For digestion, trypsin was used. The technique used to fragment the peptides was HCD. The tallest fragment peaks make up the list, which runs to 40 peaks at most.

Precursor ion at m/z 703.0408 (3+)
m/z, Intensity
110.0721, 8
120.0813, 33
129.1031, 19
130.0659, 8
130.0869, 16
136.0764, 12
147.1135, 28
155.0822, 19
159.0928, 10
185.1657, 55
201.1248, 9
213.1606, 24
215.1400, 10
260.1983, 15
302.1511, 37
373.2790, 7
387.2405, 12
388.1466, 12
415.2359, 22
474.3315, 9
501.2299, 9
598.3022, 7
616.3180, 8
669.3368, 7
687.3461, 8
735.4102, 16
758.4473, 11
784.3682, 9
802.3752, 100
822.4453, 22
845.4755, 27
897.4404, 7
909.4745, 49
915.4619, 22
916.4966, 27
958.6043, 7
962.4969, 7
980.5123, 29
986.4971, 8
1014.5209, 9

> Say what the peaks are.
imm. F 120.0813
y1-H2O 129.1031
y1-NH3 130.0869
y1 147.1135
internal-PG 155.0822
a2 185.1657
b2 213.1606
internal-TL 215.1400
y2 260.1983
internal-PGF 302.1511
y3 373.2790
internal-LPGF 415.2359
y4 474.3315
y6 735.4102
y7-CH4SO 758.4473
y7 822.4453
y8-CH4SO 845.4755
y8 909.4745
y9-H2O 962.4969
y9 980.5123
b11 1014.5209

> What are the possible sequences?
VLPGFLGGSADLASSNM[Oxidation]TLLK
P(correct): 95%

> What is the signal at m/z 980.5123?
The m/z 980.5123 peak is y9, meaning the last 9 residues (ASSNMTLLK), charge 1+.